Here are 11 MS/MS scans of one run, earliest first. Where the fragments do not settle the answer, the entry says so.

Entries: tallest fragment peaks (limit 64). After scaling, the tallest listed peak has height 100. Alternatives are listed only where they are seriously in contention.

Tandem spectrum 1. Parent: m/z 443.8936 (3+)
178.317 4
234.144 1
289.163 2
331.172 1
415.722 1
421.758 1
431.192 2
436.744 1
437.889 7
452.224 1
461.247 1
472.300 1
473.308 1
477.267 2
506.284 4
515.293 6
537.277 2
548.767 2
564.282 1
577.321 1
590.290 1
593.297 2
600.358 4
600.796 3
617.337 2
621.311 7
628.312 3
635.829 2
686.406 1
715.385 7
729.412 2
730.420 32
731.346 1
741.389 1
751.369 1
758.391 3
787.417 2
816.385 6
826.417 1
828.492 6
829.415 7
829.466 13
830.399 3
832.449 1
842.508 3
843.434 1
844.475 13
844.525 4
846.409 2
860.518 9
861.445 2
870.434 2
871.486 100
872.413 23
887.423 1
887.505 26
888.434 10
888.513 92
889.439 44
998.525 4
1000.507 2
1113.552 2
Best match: QQGLAEPEKDSK
Est. probability: 0.90
Close rivals: none found
Fragment annotation:
178.317 4 ?
234.144 1 y(2)
289.163 2 ?
331.172 1 c(3)
415.722 1 ?
421.758 1 ?
431.192 2 ?
436.744 1 ?
437.889 7 prec-H2O+++
452.224 1 y(8)++
461.247 1 z(4)
472.300 1 ?
473.308 1 ?
477.267 2 y(4)
506.284 4 ?
515.293 6 c(5)
537.277 2 y(10)++
548.767 2 b(10)++
564.282 1 ?
577.321 1 ?
590.290 1 z(5)
593.297 2 z(11)++
600.358 4 ?
600.796 3 c(11)++
617.337 2 ?
621.311 7 ?
628.312 3 ?
635.829 2 ?
686.406 1 ?
715.385 7 ?
729.412 2 ?
730.420 32 ?
731.346 1 ?
741.389 1 c(7)
751.369 1 ?
758.391 3 ?
787.417 2 ?
816.385 6 z(7)
826.417 1 ?
828.492 6 ?
829.415 7 ?
829.466 13 ?
830.399 3 ?
832.449 1 ?
842.508 3 ?
843.434 1 ?
844.475 13 ?
844.525 4 ?
846.409 2 ?
860.518 9 ?
861.445 2 ?
870.434 2 c(8)
871.486 100 ?
872.413 23 ?
887.423 1 z(8)
887.505 26 ?
888.434 10 z(8)+H
888.513 92 ?
889.439 44 ?
998.525 4 c(9)
1000.507 2 z(9)
1113.552 2 c(10)

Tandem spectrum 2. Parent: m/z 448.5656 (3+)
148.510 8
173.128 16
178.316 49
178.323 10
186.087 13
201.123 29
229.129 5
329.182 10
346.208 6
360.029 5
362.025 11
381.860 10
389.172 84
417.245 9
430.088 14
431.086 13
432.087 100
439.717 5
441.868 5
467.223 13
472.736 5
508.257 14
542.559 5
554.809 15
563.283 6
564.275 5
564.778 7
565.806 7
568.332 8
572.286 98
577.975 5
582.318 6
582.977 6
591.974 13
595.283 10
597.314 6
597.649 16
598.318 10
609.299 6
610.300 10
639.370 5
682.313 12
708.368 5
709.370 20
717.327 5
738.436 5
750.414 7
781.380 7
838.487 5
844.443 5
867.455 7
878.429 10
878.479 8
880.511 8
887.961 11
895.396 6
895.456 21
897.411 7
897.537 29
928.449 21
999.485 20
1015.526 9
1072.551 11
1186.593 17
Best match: TVQAFVSQHGNR
Est. probability: 0.99
Close rivals: none found
Fragment annotation:
148.510 8 ?
173.128 16 a(2)
178.316 49 ?
178.323 10 ?
186.087 13 ?
201.123 29 b(2)
229.129 5 ?
329.182 10 b(3)
346.208 6 c(3)
360.029 5 ?
362.025 11 ?
381.860 10 y(10)+++
389.172 84 ?
417.245 9 c(4)
430.088 14 ?
431.086 13 ?
432.087 100 ?
439.717 5 ?
441.868 5 ?
467.223 13 z(4)
472.736 5 y(8)++
508.257 14 y(9)++
542.559 5 ?
554.809 15 ?
563.283 6 y(10)-H2O++
564.275 5 z(10)++
564.778 7 ?
565.806 7 ?
568.332 8 ?
572.286 98 y(10)++
577.975 5 ?
582.318 6 ?
582.977 6 ?
591.974 13 ?
595.283 10 z(5)
597.314 6 ?
597.649 16 ?
598.318 10 ?
609.299 6 ?
610.300 10 ?
639.370 5 ?
682.313 12 z(6)
708.368 5 ?
709.370 20 ?
717.327 5 ?
738.436 5 ?
750.414 7 c(7)
781.380 7 z(7)
838.487 5 ?
844.443 5 ?
867.455 7 ?
878.429 10 ?
878.479 8 c(8)
880.511 8 ?
887.961 11 ?
895.396 6 ?
895.456 21 ?
897.411 7 ?
897.537 29 ?
928.449 21 z(8)
999.485 20 z(9)
1015.526 9 ?
1072.551 11 c(10)
1186.593 17 c(11)

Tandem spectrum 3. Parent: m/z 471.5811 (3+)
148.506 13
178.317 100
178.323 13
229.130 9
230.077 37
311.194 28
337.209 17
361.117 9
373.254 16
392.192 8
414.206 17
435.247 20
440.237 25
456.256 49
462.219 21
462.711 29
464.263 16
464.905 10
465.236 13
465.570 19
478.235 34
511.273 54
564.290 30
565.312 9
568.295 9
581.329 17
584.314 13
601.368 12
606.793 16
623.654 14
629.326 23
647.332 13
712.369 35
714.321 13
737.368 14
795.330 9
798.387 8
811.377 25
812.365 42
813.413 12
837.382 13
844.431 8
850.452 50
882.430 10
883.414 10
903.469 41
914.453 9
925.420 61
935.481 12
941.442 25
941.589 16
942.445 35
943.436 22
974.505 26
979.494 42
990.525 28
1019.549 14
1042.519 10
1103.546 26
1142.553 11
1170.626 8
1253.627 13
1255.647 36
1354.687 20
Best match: HREAEPIEYLR
Est. probability: 0.99
Close rivals: none found
Fragment annotation:
148.506 13 ?
178.317 100 ?
178.323 13 ?
229.130 9 ?
230.077 37 ?
311.194 28 c(2)
337.209 17 ?
361.117 9 ?
373.254 16 ?
392.192 8 ?
414.206 17 ?
435.247 20 z(3)
440.237 25 c(3)
456.256 49 ?
462.219 21 ?
462.711 29 ?
464.263 16 ?
464.905 10 ?
465.236 13 ?
465.570 19 ?
478.235 34 ?
511.273 54 c(4)
564.290 30 z(4)
565.312 9 ?
568.295 9 ?
581.329 17 ?
584.314 13 ?
601.368 12 ?
606.793 16 ?
623.654 14 ?
629.326 23 y(10)-H2O++
647.332 13 ?
712.369 35 ?
714.321 13 ?
737.368 14 c(6)
795.330 9 ?
798.387 8 ?
811.377 25 ?
812.365 42 ?
813.413 12 ?
837.382 13 ?
844.431 8 ?
850.452 50 c(7)
882.430 10 ?
883.414 10 ?
903.469 41 z(7)
914.453 9 ?
925.420 61 ?
935.481 12 ?
941.442 25 ?
941.589 16 ?
942.445 35 ?
943.436 22 ?
974.505 26 z(8)
979.494 42 c(8)
990.525 28 y(8)
1019.549 14 ?
1042.519 10 ?
1103.546 26 z(9)
1142.553 11 c(9)
1170.626 8 ?
1253.627 13 ?
1255.647 36 c(10)
1354.687 20 ?
Likely co-fragmented peptide: NDMTAYVK (2+, m/z 471.22): 230.08: b(2); 361.12: b(3); 581.33: y(5); 712.37: y(6); 795.33: b(7)

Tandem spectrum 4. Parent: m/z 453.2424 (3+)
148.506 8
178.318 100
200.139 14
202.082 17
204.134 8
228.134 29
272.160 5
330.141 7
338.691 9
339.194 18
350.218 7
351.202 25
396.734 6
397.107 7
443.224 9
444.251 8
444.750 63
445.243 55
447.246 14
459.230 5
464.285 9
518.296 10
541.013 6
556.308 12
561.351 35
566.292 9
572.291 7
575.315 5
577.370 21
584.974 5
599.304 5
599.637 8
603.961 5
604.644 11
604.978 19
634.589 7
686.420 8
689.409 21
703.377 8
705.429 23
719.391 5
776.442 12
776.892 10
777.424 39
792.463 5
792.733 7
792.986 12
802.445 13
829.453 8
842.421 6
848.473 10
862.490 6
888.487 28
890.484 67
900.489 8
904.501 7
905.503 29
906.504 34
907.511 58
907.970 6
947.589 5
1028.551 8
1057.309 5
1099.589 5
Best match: LTEIFAHAQAEK
Est. probability: 0.90
Close rivals: none found
Fragment annotation:
148.506 8 ?
178.318 100 ?
200.139 14 ?
202.082 17 ?
204.134 8 ?
228.134 29 ?
272.160 5 ?
330.141 7 ?
338.691 9 ?
339.194 18 ?
350.218 7 ?
351.202 25 ?
396.734 6 ?
397.107 7 ?
443.224 9 z(8)++
444.251 8 ?
444.750 63 ?
445.243 55 ?
447.246 14 ?
459.230 5 z(4)
464.285 9 ?
518.296 10 ?
541.013 6 ?
556.308 12 ?
561.351 35 ?
566.292 9 ?
572.291 7 y(10)++
575.315 5 ?
577.370 21 ?
584.974 5 ?
599.304 5 ?
599.637 8 ?
603.961 5 ?
604.644 11 ?
604.978 19 ?
634.589 7 ?
686.420 8 ?
689.409 21 ?
703.377 8 ?
705.429 23 ?
719.391 5 ?
776.442 12 ?
776.892 10 ?
777.424 39 ?
792.463 5 ?
792.733 7 ?
792.986 12 ?
802.445 13 ?
829.453 8 c(7)
842.421 6 ?
848.473 10 ?
862.490 6 ?
888.487 28 ?
890.484 67 ?
900.489 8 c(8)
904.501 7 ?
905.503 29 ?
906.504 34 ?
907.511 58 ?
907.970 6 ?
947.589 5 ?
1028.551 8 c(9)
1057.309 5 ?
1099.589 5 c(10)
Likely co-fragmented peptide: NSQLIFGK (2+, m/z 453.76): 202.08: b(2); 204.13: y(2); 330.14: b(3); 351.20: y(3); 464.29: y(4); 556.31: b(5); 577.37: y(5); 703.38: b(6); 705.43: y(6); 792.46: y(7)

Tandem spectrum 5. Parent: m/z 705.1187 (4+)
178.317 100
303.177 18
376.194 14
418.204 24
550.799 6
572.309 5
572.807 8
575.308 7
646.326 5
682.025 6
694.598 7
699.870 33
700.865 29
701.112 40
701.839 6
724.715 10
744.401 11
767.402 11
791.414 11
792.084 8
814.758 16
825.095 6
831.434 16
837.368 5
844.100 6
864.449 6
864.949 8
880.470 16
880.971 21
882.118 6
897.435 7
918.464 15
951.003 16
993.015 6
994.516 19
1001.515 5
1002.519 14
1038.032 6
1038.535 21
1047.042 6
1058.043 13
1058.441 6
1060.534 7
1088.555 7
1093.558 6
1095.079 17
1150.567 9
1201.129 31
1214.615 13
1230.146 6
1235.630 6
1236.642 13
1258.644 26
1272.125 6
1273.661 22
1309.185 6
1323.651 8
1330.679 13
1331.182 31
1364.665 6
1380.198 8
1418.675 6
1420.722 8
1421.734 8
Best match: REDKPTSSKPSAPFITSTLQQAASNR
Est. probability: 0.99
Close rivals: none found
Fragment annotation:
178.317 100 ?
303.177 18 c(2)
376.194 14 y(3)
418.204 24 c(3)
550.799 6 ?
572.309 5 c(10)++
572.807 8 c(10)++ isotope
575.308 7 ?
646.326 5 y(6)
682.025 6 b(19)+++
694.598 7 ?
699.870 33 c(13)++
700.865 29 prec-NH3++++
701.112 40 prec-NH3++++ isotope
701.839 6 ?
724.715 10 b(20)+++
744.401 11 c(6)
767.402 11 y(14)++
791.414 11 ?
792.084 8 ?
814.758 16 b(23)+++
825.095 6 ?
831.434 16 c(7)
837.368 5 ?
844.100 6 ?
864.449 6 ?
864.949 8 ?
880.470 16 c(16)++
880.971 21 c(16)++ isotope
882.118 6 ?
897.435 7 ?
918.464 15 c(8)
951.003 16 z(18)++
993.015 6 ?
994.516 19 z(19)++
1001.515 5 ?
1002.519 14 y(19)++
1038.032 6 z(20)++
1038.535 21 ?
1047.042 6 ?
1058.043 13 ?
1058.441 6 ?
1060.534 7 z(10)+H
1088.555 7 z(21)++
1093.558 6 ?
1095.079 17 c(20)++
1150.567 9 ?
1201.129 31 z(23)++
1214.615 13 ?
1230.146 6 c(23)++
1235.630 6 ?
1236.642 13 ?
1258.644 26 z(24)++
1272.125 6 ?
1273.661 22 z(12)
1309.185 6 ?
1323.651 8 ?
1330.679 13 c(25)++
1331.182 31 y(25)++
1364.665 6 ?
1380.198 8 ?
1418.675 6 ?
1420.722 8 z(13)
1421.734 8 z(13)+H

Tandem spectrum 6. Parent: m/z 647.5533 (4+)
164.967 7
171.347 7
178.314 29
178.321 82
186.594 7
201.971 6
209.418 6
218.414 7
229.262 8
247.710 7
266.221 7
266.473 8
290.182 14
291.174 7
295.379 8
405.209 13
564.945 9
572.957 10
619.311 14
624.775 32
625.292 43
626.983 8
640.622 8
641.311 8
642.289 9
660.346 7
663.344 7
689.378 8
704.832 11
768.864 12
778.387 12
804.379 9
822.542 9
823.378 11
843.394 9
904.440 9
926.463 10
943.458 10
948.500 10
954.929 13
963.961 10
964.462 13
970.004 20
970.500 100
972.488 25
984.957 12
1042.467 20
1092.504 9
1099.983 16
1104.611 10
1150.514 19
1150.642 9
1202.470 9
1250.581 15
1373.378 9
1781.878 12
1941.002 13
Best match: KGSDLYFDRHDGQAVTC[+57.0215]DDFIK
Est. probability: 0.90
Close rivals: none found
Fragment annotation:
164.967 7 ?
171.347 7 ?
178.314 29 ?
178.321 82 ?
186.594 7 ?
201.971 6 ?
209.418 6 ?
218.414 7 ?
229.262 8 ?
247.710 7 ?
266.221 7 ?
266.473 8 ?
290.182 14 c(3)
291.174 7 ?
295.379 8 ?
405.209 13 c(4)
564.945 9 ?
572.957 10 ?
619.311 14 y(5)-H2O
624.775 32 ?
625.292 43 ?
626.983 8 ?
640.622 8 ?
641.311 8 ?
642.289 9 ?
660.346 7 ?
663.344 7 ?
689.378 8 ?
704.832 11 c(12)++
768.864 12 c(13)++
778.387 12 ?
804.379 9 c(14)++
822.542 9 ?
823.378 11 z(14)++
843.394 9 ?
904.440 9 c(16)++
926.463 10 ?
943.458 10 c(8)
948.500 10 ?
954.929 13 ?
963.961 10 ?
964.462 13 ?
970.004 20 ?
970.500 100 ?
972.488 25 ?
984.957 12 ?
1042.467 20 ?
1092.504 9 z(18)++
1099.983 16 ?
1104.611 10 ?
1150.514 19 ?
1150.642 9 ?
1202.470 9 ?
1250.581 15 ?
1373.378 9 ?
1781.878 12 ?
1941.002 13 ?

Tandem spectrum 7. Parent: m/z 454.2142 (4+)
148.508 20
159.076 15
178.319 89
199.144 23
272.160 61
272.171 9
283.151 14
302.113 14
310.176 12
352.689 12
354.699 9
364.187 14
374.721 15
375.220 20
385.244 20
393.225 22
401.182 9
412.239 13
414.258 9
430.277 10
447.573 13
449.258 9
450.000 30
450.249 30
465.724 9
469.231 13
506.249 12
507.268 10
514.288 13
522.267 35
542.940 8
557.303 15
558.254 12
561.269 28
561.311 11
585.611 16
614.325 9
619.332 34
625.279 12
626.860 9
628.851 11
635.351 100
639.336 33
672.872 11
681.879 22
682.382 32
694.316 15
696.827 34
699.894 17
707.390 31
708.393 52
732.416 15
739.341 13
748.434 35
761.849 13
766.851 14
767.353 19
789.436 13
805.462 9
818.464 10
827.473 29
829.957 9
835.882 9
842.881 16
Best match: AGHWLGMDVHDVGEYK
Est. probability: 0.99
Close rivals: none found
Fragment annotation:
148.508 20 ?
159.076 15 ?
178.319 89 ?
199.144 23 ?
272.160 61 ?
272.171 9 ?
283.151 14 c(3)
302.113 14 ?
310.176 12 y(2)
352.689 12 ?
354.699 9 ?
364.187 14 ?
374.721 15 ?
375.220 20 ?
385.244 20 ?
393.225 22 ?
401.182 9 ?
412.239 13 ?
414.258 9 ?
430.277 10 ?
447.573 13 ?
449.258 9 ?
450.000 30 ?
450.249 30 ?
465.724 9 z(8)++
469.231 13 c(4)
506.249 12 ?
507.268 10 ?
514.288 13 ?
522.267 35 ?
542.940 8 ?
557.303 15 ?
558.254 12 ?
561.269 28 c(10)++
561.311 11 ?
585.611 16 ?
614.325 9 ?
619.332 34 ?
625.279 12 y(11)++
626.860 9 ?
628.851 11 ?
635.351 100 ?
639.336 33 c(6)
672.872 11 ?
681.879 22 ?
682.382 32 ?
694.316 15 z(6)
696.827 34 c(13)++
699.894 17 ?
707.390 31 ?
708.393 52 ?
732.416 15 ?
739.341 13 ?
748.434 35 ?
761.849 13 ?
766.851 14 z(13)++
767.353 19 z(13)++ isotope
789.436 13 ?
805.462 9 ?
818.464 10 ?
827.473 29 ?
829.957 9 ?
835.882 9 ?
842.881 16 c(15)++

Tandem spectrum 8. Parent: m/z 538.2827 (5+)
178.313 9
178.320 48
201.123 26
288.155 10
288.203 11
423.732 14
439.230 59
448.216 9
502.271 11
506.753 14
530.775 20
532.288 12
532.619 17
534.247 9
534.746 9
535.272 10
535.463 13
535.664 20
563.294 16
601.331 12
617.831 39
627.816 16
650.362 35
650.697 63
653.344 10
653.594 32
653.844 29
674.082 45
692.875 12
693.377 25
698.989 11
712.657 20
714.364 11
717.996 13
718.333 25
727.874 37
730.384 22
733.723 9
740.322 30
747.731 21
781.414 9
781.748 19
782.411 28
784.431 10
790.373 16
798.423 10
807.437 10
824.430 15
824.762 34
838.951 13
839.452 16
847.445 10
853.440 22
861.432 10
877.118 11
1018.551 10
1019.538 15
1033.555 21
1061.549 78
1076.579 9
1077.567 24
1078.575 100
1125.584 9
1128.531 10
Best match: MQVNISGHQLEVTKPLREYTESK
Est. probability: 0.95
Close rivals: none found
Fragment annotation:
178.313 9 ?
178.320 48 ?
201.123 26 ?
288.155 10 ?
288.203 11 ?
423.732 14 ?
439.230 59 ?
448.216 9 z(4)
502.271 11 ?
506.753 14 c(9)++
530.775 20 ?
532.288 12 ?
532.619 17 ?
534.247 9 ?
534.746 9 ?
535.272 10 ?
535.463 13 ?
535.664 20 ?
563.294 16 c(10)++
601.331 12 ?
617.831 39 z(10)++
627.816 16 c(11)++
650.362 35 c(17)+++
650.697 63 c(17)+++ isotope
653.344 10 y(16)+++
653.594 32 ?
653.844 29 ?
674.082 45 ?
692.875 12 ?
693.377 25 c(18)+++
698.989 11 ?
712.657 20 ?
714.364 11 ?
717.996 13 ?
718.333 25 ?
727.874 37 c(13)++
730.384 22 ?
733.723 9 z(19)+++
740.322 30 z(6)
747.731 21 c(19)+++
781.414 9 c(20)+++
781.748 19 c(20)+++ isotope
782.411 28 z(13)++
784.431 10 ?
790.373 16 ?
798.423 10 ?
807.437 10 ?
824.430 15 c(21)+++
824.762 34 c(21)+++ isotope
838.951 13 z(14)++
839.452 16 z(14)++ isotope
847.445 10 z(22)+++
853.440 22 c(22)+++
861.432 10 ?
877.118 11 ?
1018.551 10 ?
1019.538 15 ?
1033.555 21 ?
1061.549 78 ?
1076.579 9 ?
1077.567 24 ?
1078.575 100 ?
1125.584 9 c(10)
1128.531 10 ?

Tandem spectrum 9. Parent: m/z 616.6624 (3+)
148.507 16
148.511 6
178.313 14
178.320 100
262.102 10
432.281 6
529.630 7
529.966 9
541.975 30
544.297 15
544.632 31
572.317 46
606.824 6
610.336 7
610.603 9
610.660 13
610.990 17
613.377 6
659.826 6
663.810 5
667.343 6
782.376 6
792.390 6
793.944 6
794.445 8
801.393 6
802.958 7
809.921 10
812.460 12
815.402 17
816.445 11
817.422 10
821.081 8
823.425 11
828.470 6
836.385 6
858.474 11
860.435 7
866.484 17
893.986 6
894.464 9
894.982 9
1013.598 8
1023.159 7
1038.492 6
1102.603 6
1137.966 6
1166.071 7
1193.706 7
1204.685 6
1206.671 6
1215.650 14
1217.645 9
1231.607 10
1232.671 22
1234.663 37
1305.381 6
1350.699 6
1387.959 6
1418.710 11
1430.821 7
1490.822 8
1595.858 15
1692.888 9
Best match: ITSLTAKPPSAPPPDIQD
Est. probability: 0.45
Close rivals: ITSLTAKPPSAPPPDLQD, 0.45
The sequence fits with Ile and with Leu.
Fragment annotation (top candidate):
148.507 16 ?
148.511 6 ?
178.313 14 ?
178.320 100 ?
262.102 10 y(2)
432.281 6 c(4)
529.630 7 ?
529.966 9 ?
541.975 30 ?
544.297 15 ?
544.632 31 ?
572.317 46 ?
606.824 6 ?
610.336 7 ?
610.603 9 ?
610.660 13 prec-H2O+++
610.990 17 prec-NH3+++
613.377 6 ?
659.826 6 ?
663.810 5 ?
667.343 6 ?
782.376 6 ?
792.390 6 ?
793.944 6 b(16)++
794.445 8 b(16)++ isotope
801.393 6 ?
802.958 7 ?
809.921 10 ?
812.460 12 ?
815.402 17 ?
816.445 11 ?
817.422 10 y(16)++
821.081 8 ?
823.425 11 ?
828.470 6 ?
836.385 6 z(8)
858.474 11 ?
860.435 7 ?
866.484 17 c(17)++
893.986 6 ?
894.464 9 ?
894.982 9 ?
1013.598 8 c(10)
1023.159 7 ?
1038.492 6 ?
1102.603 6 ?
1137.966 6 ?
1166.071 7 ?
1193.706 7 ?
1204.685 6 ?
1206.671 6 ?
1215.650 14 ?
1217.645 9 ?
1231.607 10 ?
1232.671 22 ?
1234.663 37 ?
1305.381 6 ?
1350.699 6 ?
1387.959 6 ?
1418.710 11 z(14)+H
1430.821 7 ?
1490.822 8 c(15)
1595.858 15 ?
1692.888 9 ?

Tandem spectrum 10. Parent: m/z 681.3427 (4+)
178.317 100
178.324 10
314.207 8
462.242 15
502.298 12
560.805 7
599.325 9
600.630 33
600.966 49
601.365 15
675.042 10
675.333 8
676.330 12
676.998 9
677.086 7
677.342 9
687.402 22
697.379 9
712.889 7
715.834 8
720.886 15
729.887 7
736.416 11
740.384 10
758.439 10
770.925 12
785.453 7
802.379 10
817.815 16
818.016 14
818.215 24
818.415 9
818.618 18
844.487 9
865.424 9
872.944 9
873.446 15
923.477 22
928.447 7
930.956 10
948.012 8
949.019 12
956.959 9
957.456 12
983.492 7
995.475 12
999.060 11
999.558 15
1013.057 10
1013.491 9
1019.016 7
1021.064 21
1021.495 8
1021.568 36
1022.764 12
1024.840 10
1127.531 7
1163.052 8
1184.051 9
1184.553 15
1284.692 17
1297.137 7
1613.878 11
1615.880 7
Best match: LHWLFPEPVLDDQHDETYNLLK
Est. probability: 0.90
Close rivals: none found
Fragment annotation:
178.317 100 ?
178.324 10 ?
314.207 8 ?
462.242 15 b(7)++
502.298 12 ?
560.805 7 ?
599.325 9 ?
600.630 33 y(15)+++
600.966 49 y(15)+++ isotope
601.365 15 ?
675.042 10 ?
675.333 8 ?
676.330 12 ?
676.998 9 ?
677.086 7 prec-NH3++++
677.342 9 prec-NH3++++ isotope
687.402 22 ?
697.379 9 b(5)
712.889 7 ?
715.834 8 ?
720.886 15 ?
729.887 7 ?
736.416 11 ?
740.384 10 c(12)++
758.439 10 ?
770.925 12 ?
785.453 7 ?
802.379 10 y(13)++
817.815 16 ?
818.016 14 ?
818.215 24 ?
818.415 9 ?
818.618 18 ?
844.487 9 ?
865.424 9 ?
872.944 9 c(14)++
873.446 15 c(14)++ isotope
923.477 22 b(7)
928.447 7 ?
930.956 10 ?
948.012 8 ?
949.019 12 ?
956.959 9 z(16)++
957.456 12 z(16)++ isotope
983.492 7 ?
995.475 12 ?
999.060 11 ?
999.558 15 ?
1013.057 10 ?
1013.491 9 y(17)++
1019.016 7 ?
1021.064 21 ?
1021.495 8 ?
1021.568 36 ?
1022.764 12 ?
1024.840 10 ?
1127.531 7 ?
1163.052 8 ?
1184.051 9 c(19)++
1184.553 15 c(19)++ isotope
1284.692 17 ?
1297.137 7 c(21)++
1613.878 11 ?
1615.880 7 ?

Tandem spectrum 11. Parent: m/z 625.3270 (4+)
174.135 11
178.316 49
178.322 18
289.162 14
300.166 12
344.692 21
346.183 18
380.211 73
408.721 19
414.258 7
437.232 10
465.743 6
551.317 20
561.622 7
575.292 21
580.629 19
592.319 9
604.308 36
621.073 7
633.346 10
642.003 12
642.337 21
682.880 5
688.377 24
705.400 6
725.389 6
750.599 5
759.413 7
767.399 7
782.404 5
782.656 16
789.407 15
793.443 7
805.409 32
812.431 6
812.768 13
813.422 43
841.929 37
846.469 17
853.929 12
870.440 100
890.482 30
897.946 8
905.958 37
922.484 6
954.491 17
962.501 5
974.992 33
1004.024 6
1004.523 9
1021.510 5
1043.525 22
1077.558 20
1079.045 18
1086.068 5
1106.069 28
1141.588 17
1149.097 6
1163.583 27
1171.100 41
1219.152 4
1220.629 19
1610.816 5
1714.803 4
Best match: RDGFVIAGGGGM[+15.9949]VVVEELEHALAR
Est. probability: 0.99
Close rivals: none found
Fragment annotation:
174.135 11 c(1)
178.316 49 ?
178.322 18 ?
289.162 14 c(2)
300.166 12 ?
344.692 21 b(6)++
346.183 18 c(3)
380.211 73 b(7)++
408.721 19 b(8)++
414.258 7 z(4)
437.232 10 b(9)++
465.743 6 b(10)++
551.317 20 z(5)
561.622 7 y(16)+++
575.292 21 b(5)
580.629 19 y(17)+++
592.319 9 c(5)
604.308 36 y(18)+++
621.073 7 prec-NH3++++
633.346 10 y(11)++
642.003 12 y(19)+++
642.337 21 y(19)+++ isotope
682.880 5 y(12)++
688.377 24 b(6)
705.400 6 c(6)
725.389 6 ?
750.599 5 ?
759.413 7 b(7)
767.399 7 ?
782.404 5 ?
782.656 16 ?
789.407 15 c(16)++
793.443 7 z(7)
805.409 32 z(15)++
812.431 6 ?
812.768 13 ?
813.422 43 y(15)++
841.929 37 y(16)++
846.469 17 ?
853.929 12 c(17)++
870.440 100 y(17)++
890.482 30 c(9)
897.946 8 z(18)++
905.958 37 y(18)++
922.484 6 z(8)
954.491 17 z(19)++
962.501 5 y(19)++
974.992 33 c(19)++
1004.024 6 z(20)++
1004.523 9 c(11)
1021.510 5 ?
1043.525 22 c(20)++
1077.558 20 z(21)++
1079.045 18 c(21)++
1086.068 5 ?
1106.069 28 z(22)++
1141.588 17 ?
1149.097 6 ?
1163.583 27 z(23)++
1171.100 41 c(23)++
1219.152 4 ?
1220.629 19 ?
1610.816 5 z(15)+H
1714.803 4 ?

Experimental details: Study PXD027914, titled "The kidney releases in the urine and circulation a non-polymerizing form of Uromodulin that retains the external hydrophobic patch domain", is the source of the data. Sample conditions: organism: Homo sapiens; method: Orbitrap Fusion Lumos, trypsin digest, EThcD. Proteins were proteolysed with trypsin. Fragmented using EThcD.